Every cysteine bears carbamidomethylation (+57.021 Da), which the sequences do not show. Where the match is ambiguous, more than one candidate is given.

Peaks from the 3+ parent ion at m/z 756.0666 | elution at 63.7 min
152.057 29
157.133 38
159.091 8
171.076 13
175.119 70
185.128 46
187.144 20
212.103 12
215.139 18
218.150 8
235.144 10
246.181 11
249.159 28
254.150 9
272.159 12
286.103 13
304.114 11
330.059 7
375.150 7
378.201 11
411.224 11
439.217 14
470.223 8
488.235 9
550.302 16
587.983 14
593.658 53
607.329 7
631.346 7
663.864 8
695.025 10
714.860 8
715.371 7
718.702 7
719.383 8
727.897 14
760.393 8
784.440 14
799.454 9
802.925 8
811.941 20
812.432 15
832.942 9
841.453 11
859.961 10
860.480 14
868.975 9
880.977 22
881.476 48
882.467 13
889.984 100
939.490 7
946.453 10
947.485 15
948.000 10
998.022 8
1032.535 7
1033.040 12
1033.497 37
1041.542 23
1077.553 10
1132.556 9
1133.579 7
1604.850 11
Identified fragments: 175.12 y1 +R; 550.30 y9^2+; 663.86 y11^2+ +NI; 727.90 y12^2+ +Q; 784.44 y13^2+ +L; 841.45 y14^2+ +N; 889.98 y15^2+ +P; 947.49 y16^2+ +D; 998.02 y17^2+ +T; 1041.54 y18^2+ +S; 185.13 b2 +LA; 272.16 b3 +S; 488.24 b5 +TD; 719.38 y12-17^2+; 832.94 y14-17^2+; 880.98 y15-18^2+; 881.48 y15-17^2+; 1032.54 y18-18^2+; 254.15 b3-18; 470.22 b5-18; 157.13 a2; 212.10 int PN; 286.10 int STD-18; 304.11 int STD; 375.15 int ASTD; 1033.04 y18-18^2+ isotope
Best candidate: LASTDPNLQNIPVRTEEGRR
Certainty: high
Molecular formula: C94H160N32O33
Error: -2.0 ppm
Share of listed intensity explained: 52%
Bonds covered: 10 of 19
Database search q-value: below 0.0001
Protein's organism: Ruegeria pomeroyi
Observed mass: 2265.178 Da
Residues whose order the peaks leave open: L1-A2, N10-I11, P12-R19

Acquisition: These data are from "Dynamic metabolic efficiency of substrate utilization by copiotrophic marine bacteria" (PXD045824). Species listed for the study: Alteromonas macleodii and Ruegeria pomeroyi DSS-3. Sample conditions: strain: DSS-3; material: cells; medium: glucose + acetate. Proteolysis: trypsin. These spectra were measured on Orbitrap Fusion.